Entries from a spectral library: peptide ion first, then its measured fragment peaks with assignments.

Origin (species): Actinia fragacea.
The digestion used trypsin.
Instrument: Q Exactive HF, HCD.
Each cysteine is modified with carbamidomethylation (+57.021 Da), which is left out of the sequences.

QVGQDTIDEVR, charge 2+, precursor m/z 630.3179
mass=1131.555;height=74 y10,
mass=1063.517;height=113,
mass=1056.499;height=120,
mass=1032.495;height=999 y9,
mass=1030.536;height=78,
mass=1015.464;height=91 y9-NH3,
mass=999.474;height=66,
mass=975.472;height=85 y8,
mass=968.430;height=100 b9-H2O,
mass=958.437;height=64,
mass=933.487;height=72,
mass=909.429;height=68,
mass=902.446;height=236,
mass=877.458;height=83,
mass=847.415;height=563 y7,
mass=840.383;height=90,
mass=834.419;height=339,
mass=779.386;height=92,
mass=772.360;height=61,
mass=771.369;height=75,
mass=732.387;height=400 y6,
mass=705.373;height=139,
mass=691.317;height=62,
mass=666.345;height=120,
mass=665.343;height=115,
mass=664.337;height=72,
mass=639.310;height=69,
mass=621.311;height=632 precursor-H2O 2+,
mass=613.327;height=61 y5-H2O,
mass=613.267;height=74,
mass=573.312;height=64,
mass=568.257;height=67,
mass=544.283;height=71,
mass=532.262;height=168,
mass=518.257;height=287 y4,
mass=515.775;height=176,
mass=510.230;height=83 b5-H2O,
mass=476.248;height=67,
mass=457.203;height=69,
mass=443.204;height=67,
mass=426.195;height=72,
mass=405.210;height=74,
mass=403.230;height=237 y3,
mass=385.169;height=64,
mass=373.210;height=63,
mass=372.167;height=216,
mass=371.193;height=82,
mass=358.137;height=72,
mass=303.783;height=85,
mass=288.204;height=61,
mass=285.156;height=168 b3,
mass=284.088;height=139,
mass=274.188;height=302 y2,
mass=260.197;height=138,
mass=258.145;height=75,
mass=245.077;height=82,
mass=244.166;height=89,
mass=244.093;height=90,
mass=243.109;height=69,
mass=240.134;height=88,
mass=231.098;height=90,
mass=230.078;height=71,
mass=228.135;height=249 b2,
mass=226.118;height=78,
mass=226.082;height=67,
mass=217.083;height=92,
mass=215.140;height=69,
mass=211.108;height=151 b2-NH3,
mass=210.124;height=123 b2-H2O,
mass=207.113;height=83,
mass=203.103;height=157,
mass=201.123;height=67,
mass=200.140;height=742 a2,
mass=197.129;height=119,
mass=186.124;height=84,
mass=186.088;height=231,
mass=185.166;height=61,
mass=185.092;height=181,
mass=183.113;height=455,
mass=182.129;height=233,
mass=175.119;height=387 y1,
mass=175.108;height=78,
mass=173.129;height=83,
mass=169.134;height=211,
mass=159.092;height=68,
mass=157.134;height=67,
mass=155.118;height=87,
mass=147.113;height=380,
mass=143.118;height=131,
mass=141.102;height=68,
mass=136.076;height=354,
mass=133.043;height=142,
mass=130.086;height=224,
mass=129.103;height=787,
mass=129.067;height=72,
mass=120.081;height=264,
mass=110.072;height=404,
mass=104.053;height=75,
mass=102.056;height=131 imm E,
mass=101.072;height=271 a1
Probability correct: 99%

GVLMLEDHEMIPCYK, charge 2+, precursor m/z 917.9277
mass=1434.630;height=113 y11,
mass=1335.738;height=85,
mass=1321.550;height=137 y10,
mass=1268.594;height=322 b11,
mass=1192.506;height=108 y9,
mass=1155.511;height=328 b10,
mass=1142.607;height=104,
mass=1077.478;height=135 y8,
mass=1029.526;height=362,
mass=1028.519;height=310,
mass=1025.459;height=80,
mass=1024.469;height=146 b9,
mass=931.467;height=99,
mass=916.310;height=70,
mass=868.382;height=80,
mass=786.414;height=100,
mass=717.828;height=85,
mass=680.340;height=141 y5,
mass=659.261;height=82,
mass=658.355;height=108,
mass=620.813;height=75,
mass=567.257;height=999 y4,
mass=545.272;height=123,
mass=544.269;height=92,
mass=527.263;height=110,
mass=512.197;height=103,
mass=470.205;height=106 y3,
mass=431.185;height=125,
mass=413.178;height=109,
mass=401.218;height=111 b4,
mass=385.378;height=60,
mass=381.717;height=65,
mass=346.082;height=66,
mass=344.155;height=80,
mass=341.750;height=62,
mass=330.144;height=65,
mass=310.175;height=175 y2,
mass=270.180;height=407 b3,
mass=258.090;height=209 internal-PC,
mass=247.446;height=65,
mass=225.304;height=71,
mass=210.624;height=198,
mass=210.612;height=98,
mass=192.813;height=65,
mass=183.111;height=73,
mass=168.475;height=60,
mass=152.163;height=61,
mass=147.112;height=147 y1,
mass=136.075;height=117 imm Y,
mass=130.086;height=85 y1-NH3,
mass=129.102;height=173 a2,
mass=124.950;height=58,
mass=119.627;height=80,
mass=107.315;height=68
Probability correct: 99%

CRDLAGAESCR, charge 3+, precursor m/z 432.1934
mass=750.315;height=68 y7,
mass=744.345;height=174 b7,
mass=716.354;height=133 a7,
mass=704.825;height=206,
mass=696.321;height=36,
mass=682.833;height=87,
mass=679.283;height=809 y6,
mass=673.309;height=711 b6,
mass=669.369;height=39,
mass=662.263;height=41 y6-NH3,
mass=661.269;height=81 y6-H2O,
mass=645.312;height=102 a6,
mass=640.779;height=415,
mass=631.774;height=115,
mass=622.261;height=279 y5,
mass=618.785;height=118,
mass=616.287;height=298 b5,
mass=609.780;height=64,
mass=601.296;height=67,
mass=588.293;height=237 a5,
mass=576.258;height=194,
mass=567.251;height=53,
mass=560.226;height=44,
mass=557.252;height=35,
mass=554.265;height=68,
mass=551.273;height=36,
mass=551.225;height=999 y4,
mass=550.263;height=44,
mass=545.250;height=886 b4,
mass=533.214;height=299 y4-H2O,
mass=517.256;height=223 a4,
mass=511.737;height=92,
mass=472.252;height=146,
mass=470.220;height=91,
mass=464.880;height=88,
mass=464.546;height=65,
mass=454.224;height=236,
mass=422.182;height=973 y3,
mass=415.140;height=63 b3-NH3,
mass=405.155;height=83 y3-NH3,
mass=402.705;height=59,
mass=400.207;height=187,
mass=374.157;height=272,
mass=362.157;height=206,
mass=362.028;height=64,
mass=360.182;height=50,
mass=358.680;height=63,
mass=344.146;height=154,
mass=341.092;height=63,
mass=335.150;height=176 y2,
mass=323.160;height=92,
mass=318.124;height=117 y2-NH3,
mass=317.140;height=50 b2,
mass=308.649;height=37 b5 2+,
mass=300.114;height=63 b2-NH3,
mass=294.650;height=66,
mass=285.111;height=45,
mass=273.129;height=39 b4 2+,
mass=267.110;height=39 y4-H2O 2+,
mass=263.070;height=38,
mass=259.132;height=249,
mass=248.071;height=59 internal-SC,
mass=246.157;height=39,
mass=237.099;height=79,
mass=225.099;height=121,
mass=217.082;height=90 internal-ES,
mass=216.587;height=112 b3 2+,
mass=211.595;height=43 y3 2+,
mass=211.398;height=65,
mass=209.103;height=84,
mass=201.087;height=90 internal-AE,
mass=199.072;height=111 internal-ES-H2O,
mass=195.113;height=37,
mass=189.087;height=105 internal-ES-CO,
mass=187.108;height=313,
mass=182.045;height=75,
mass=181.109;height=43,
mass=175.119;height=427 y1,
mass=173.092;height=115 internal-AE-CO,
mass=171.077;height=203,
mass=169.098;height=39,
mass=158.093;height=93 y1-NH3,
mass=155.082;height=50,
mass=153.066;height=39,
mass=147.113;height=82,
mass=145.098;height=35,
mass=141.102;height=51,
mass=136.076;height=180,
mass=133.043;height=104 a1,
mass=130.087;height=69,
mass=129.103;height=949,
mass=129.066;height=355 internal-AG,
mass=127.087;height=47,
mass=120.081;height=93,
mass=115.087;height=50,
mass=114.103;height=86,
mass=112.087;height=80 imm R-NH3,
mass=110.072;height=192,
mass=102.056;height=297 imm E,
mass=101.072;height=290 internal-AG-CO
Probability correct: 99%

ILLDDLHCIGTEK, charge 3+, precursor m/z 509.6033
mass=1187.537;height=128 y10,
mass=1072.516;height=62 y9,
mass=1065.603;height=60,
mass=1007.456;height=36,
mass=957.480;height=65 y8,
mass=924.422;height=30,
mass=906.465;height=37,
mass=867.408;height=57,
mass=844.398;height=294 y7,
mass=835.428;height=30,
mass=826.383;height=43 y7-H2O,
mass=817.462;height=72,
mass=812.322;height=44,
mass=808.468;height=286,
mass=791.447;height=42,
mass=754.318;height=105,
mass=711.415;height=136,
mass=707.856;height=88,
mass=707.341;height=371 y6,
mass=689.328;height=33 y6-H2O,
mass=663.310;height=30,
mass=650.814;height=376 y11 2+,
mass=641.809;height=54 y11-H2O 2+,
mass=641.234;height=39,
mass=640.365;height=30,
mass=617.364;height=84,
mass=607.345;height=64,
mass=594.272;height=239 y10 2+,
mass=585.267;height=31 y10-H2O 2+,
mass=566.294;height=72,
mass=547.310;height=113 y5,
mass=536.759;height=138 y9 2+,
mass=504.277;height=87,
mass=499.336;height=61,
mass=481.205;height=37 internal-DDLH,
mass=479.245;height=91 y8 2+,
mass=457.230;height=58 internal-LLDD,
mass=442.278;height=44,
mass=434.225;height=171 y4,
mass=429.234;height=36,
mass=422.703;height=220 y7 2+,
mass=416.214;height=38 y4-H2O,
mass=411.181;height=31 internal-LHC,
mass=404.738;height=483,
mass=377.202;height=53 y3,
mass=366.177;height=33 internal-DLH,
mass=362.208;height=46,
mass=356.212;height=86,
mass=344.146;height=274 internal-LDD,
mass=310.176;height=29,
mass=298.097;height=46 internal-HC,
mass=288.203;height=61,
mass=276.155;height=74 y2,
mass=272.173;height=34,
mass=260.198;height=31,
mass=258.145;height=161 y2-H2O,
mass=251.151;height=68 internal-LH,
mass=247.145;height=42,
mass=246.182;height=38,
mass=246.127;height=35,
mass=244.166;height=41,
mass=244.130;height=33,
mass=242.151;height=30,
mass=240.135;height=54,
mass=234.124;height=41,
mass=233.165;height=45,
mass=229.119;height=95 internal-LD,
mass=227.176;height=327 b2,
mass=226.119;height=63,
mass=219.150;height=172,
mass=215.139;height=234,
mass=213.087;height=36,
mass=210.020;height=34,
mass=201.124;height=153 internal-LD-CO,
mass=200.140;height=34,
mass=199.181;height=999 a2,
mass=197.129;height=52,
mass=187.145;height=469,
mass=187.108;height=39,
mass=185.166;height=47,
mass=185.092;height=36,
mass=183.113;height=48,
mass=175.119;height=92,
mass=173.129;height=152,
mass=171.113;height=44 internal-IG,
mass=159.092;height=36,
mass=159.077;height=36 internal-GT,
mass=157.134;height=41,
mass=157.098;height=32,
mass=147.113;height=358 y1,
mass=143.118;height=62 internal-IG-CO,
mass=141.066;height=29 internal-GT-H2O,
mass=136.076;height=111,
mass=130.087;height=200 y1-NH3,
mass=129.103;height=416 y1-H2O,
mass=120.081;height=434,
mass=115.087;height=52,
mass=110.072;height=319 imm H,
mass=102.056;height=114 imm E,
mass=101.072;height=80
Probability correct: 99%